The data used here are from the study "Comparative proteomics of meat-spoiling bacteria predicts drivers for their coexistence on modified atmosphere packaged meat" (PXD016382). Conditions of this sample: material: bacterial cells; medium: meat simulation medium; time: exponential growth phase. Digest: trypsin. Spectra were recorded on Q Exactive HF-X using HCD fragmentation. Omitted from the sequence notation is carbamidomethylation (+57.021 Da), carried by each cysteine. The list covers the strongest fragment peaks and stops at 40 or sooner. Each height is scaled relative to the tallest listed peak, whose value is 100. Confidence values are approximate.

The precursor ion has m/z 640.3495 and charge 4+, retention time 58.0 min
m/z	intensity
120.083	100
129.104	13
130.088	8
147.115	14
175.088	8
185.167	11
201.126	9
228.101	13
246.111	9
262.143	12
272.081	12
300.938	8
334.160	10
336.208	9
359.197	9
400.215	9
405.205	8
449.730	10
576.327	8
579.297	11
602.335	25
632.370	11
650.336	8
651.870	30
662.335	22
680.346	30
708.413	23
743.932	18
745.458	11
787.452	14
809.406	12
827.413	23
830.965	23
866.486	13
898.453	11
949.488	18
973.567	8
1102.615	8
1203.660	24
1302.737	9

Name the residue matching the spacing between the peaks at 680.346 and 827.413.
The distance between the peaks is 147.067, which fits the residue mass of phenylalanine (F), 147.068.

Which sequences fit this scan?
1. VVHGGETFASSALVTEEVLKEIDK (prob. 99%)

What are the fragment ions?
120.083 (Imm-F), 651.870 (y11^2), 680.346 (b7), 602.335 (y10^2), 1203.660 (y10), 708.413 (y12^2), 827.413 (b8), 830.965 (y15^2), 662.335 (b7-H2O), 743.932 (y13^2), 147.115 (y1), 787.452 (y14^2), 866.486 (y16^2), 129.104 (y1-H2O), 228.101 (internal ASS-H2O), 262.143 (y2), 809.406 (b8-H2O), 579.297 (b6), 898.453 (b9), 632.370 (y5), 745.458 (y6), 449.730 (b9^2), 201.126 (internal VT), 246.111 (internal ASS), 359.197 (internal SSAL), 1302.737 (y11), 336.208 (b3), 1102.615 (y9), 973.567 (y8), 405.205 (b8-H2O^2), 130.088 (y1-NH3)